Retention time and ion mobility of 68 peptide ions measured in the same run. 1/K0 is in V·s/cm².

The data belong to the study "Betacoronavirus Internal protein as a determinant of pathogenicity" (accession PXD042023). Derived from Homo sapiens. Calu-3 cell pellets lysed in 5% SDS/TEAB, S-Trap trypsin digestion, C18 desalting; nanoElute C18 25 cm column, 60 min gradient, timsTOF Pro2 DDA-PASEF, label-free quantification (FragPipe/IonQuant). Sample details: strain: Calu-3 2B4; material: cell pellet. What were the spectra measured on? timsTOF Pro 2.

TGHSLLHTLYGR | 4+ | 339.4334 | 21.7 min | 0.736
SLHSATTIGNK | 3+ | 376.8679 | 9.3 min | 0.714
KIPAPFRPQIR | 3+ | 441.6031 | 22.6 min | 0.822
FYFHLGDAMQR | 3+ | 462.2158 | 37.1 min | 0.763
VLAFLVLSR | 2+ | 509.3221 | 45.7 min | 0.873
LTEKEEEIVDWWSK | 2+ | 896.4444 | 40.6 min | 1.124
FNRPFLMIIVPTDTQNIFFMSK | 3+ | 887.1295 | 54.1 min | 1.004
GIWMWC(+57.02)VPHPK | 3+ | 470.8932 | 40.1 min | 0.743
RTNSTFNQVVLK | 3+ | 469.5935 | 21.4 min | 0.792
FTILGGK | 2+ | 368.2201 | 28.1 min | 0.734
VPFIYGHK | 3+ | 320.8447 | 21.1 min | 0.686
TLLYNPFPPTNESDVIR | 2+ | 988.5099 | 45.2 min | 1.178
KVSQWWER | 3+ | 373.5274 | 21.4 min | 0.690
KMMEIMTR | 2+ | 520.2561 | 18.8 min | 0.839
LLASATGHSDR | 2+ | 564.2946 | 19.5 min | 0.895
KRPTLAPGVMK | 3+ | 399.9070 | 13.6 min | 0.792
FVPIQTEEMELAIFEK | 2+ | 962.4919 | 50.9 min | 1.166
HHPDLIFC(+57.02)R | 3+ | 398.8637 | 20.1 min | 0.762
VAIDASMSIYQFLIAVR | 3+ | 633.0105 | 55.9 min | 0.883
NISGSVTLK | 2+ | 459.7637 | 19.9 min | 0.807
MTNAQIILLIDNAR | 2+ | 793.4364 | 46.0 min | 1.062
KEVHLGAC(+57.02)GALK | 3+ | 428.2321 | 13.5 min | 0.800
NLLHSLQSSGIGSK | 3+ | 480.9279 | 28.5 min | 0.771
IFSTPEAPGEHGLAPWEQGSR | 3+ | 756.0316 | 37.8 min | 0.933
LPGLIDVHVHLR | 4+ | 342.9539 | 36.7 min | 0.708
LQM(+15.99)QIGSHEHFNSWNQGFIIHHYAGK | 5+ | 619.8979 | 30.8 min | 0.928
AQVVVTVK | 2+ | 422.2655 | 17.6 min | 0.786
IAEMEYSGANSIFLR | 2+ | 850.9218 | 41.8 min | 1.080
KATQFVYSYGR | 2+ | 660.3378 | 20.6 min | 0.938
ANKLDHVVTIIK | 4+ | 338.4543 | 23.9 min | 0.724
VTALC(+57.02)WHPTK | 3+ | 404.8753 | 22.9 min | 0.748
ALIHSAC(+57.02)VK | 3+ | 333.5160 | 12.6 min | 0.732
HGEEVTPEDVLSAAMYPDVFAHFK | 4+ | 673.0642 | 50.9 min | 0.929
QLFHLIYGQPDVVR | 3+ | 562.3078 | 40.0 min | 0.881
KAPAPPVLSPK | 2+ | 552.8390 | 18.2 min | 0.881
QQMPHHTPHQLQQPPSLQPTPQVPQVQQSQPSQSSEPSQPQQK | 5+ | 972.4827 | 28.0 min | 0.983
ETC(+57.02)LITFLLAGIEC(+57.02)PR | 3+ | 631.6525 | 56.5 min | 0.924
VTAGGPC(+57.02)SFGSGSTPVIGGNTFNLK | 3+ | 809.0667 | 42.3 min | 1.079
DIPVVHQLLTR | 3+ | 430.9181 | 40.2 min | 0.784
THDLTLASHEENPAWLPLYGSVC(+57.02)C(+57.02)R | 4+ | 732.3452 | 41.9 min | 1.023
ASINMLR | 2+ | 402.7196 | 22.0 min | 0.766
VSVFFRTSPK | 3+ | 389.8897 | 12.0 min | 0.737
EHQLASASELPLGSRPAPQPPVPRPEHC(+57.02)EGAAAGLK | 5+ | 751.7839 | 31.5 min | 1.055
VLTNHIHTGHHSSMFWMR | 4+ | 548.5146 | 23.2 min | 0.854
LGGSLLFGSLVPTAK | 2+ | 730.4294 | 48.1 min | 1.074
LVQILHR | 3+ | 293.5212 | 19.4 min | 0.670
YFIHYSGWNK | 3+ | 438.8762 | 30.0 min | 0.755
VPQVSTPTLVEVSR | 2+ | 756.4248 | 36.4 min | 1.029
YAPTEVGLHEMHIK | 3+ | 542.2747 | 26.9 min | 0.840
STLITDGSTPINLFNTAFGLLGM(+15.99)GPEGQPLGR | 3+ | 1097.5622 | 58.2 min | 1.134
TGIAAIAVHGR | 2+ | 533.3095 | 19.6 min | 0.910
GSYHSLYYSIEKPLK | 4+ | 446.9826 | 28.5 min | 0.803
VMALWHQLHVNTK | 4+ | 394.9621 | 30.3 min | 0.767
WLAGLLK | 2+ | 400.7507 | 37.5 min | 0.772
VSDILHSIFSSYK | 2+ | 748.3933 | 44.2 min | 1.065
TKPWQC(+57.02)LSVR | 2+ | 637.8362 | 24.6 min | 0.944
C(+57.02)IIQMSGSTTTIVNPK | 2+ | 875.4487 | 36.5 min | 1.105
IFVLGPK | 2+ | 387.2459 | 31.0 min | 0.749
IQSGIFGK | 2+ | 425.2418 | 25.9 min | 0.787
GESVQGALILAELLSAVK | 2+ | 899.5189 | 57.2 min | 1.214
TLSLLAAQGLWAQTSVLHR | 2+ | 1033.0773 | 47.9 min | 1.337
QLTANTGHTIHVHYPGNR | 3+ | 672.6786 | 18.3 min | 0.947
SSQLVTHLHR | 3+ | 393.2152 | 11.6 min | 0.694
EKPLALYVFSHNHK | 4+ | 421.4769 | 24.5 min | 0.727
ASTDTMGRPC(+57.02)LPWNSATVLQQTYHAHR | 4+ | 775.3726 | 37.1 min | 1.003
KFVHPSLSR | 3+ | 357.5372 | 12.5 min | 0.761
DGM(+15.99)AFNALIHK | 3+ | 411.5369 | 28.1 min | 0.746
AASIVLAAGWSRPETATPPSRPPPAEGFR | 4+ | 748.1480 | 37.6 min | 1.023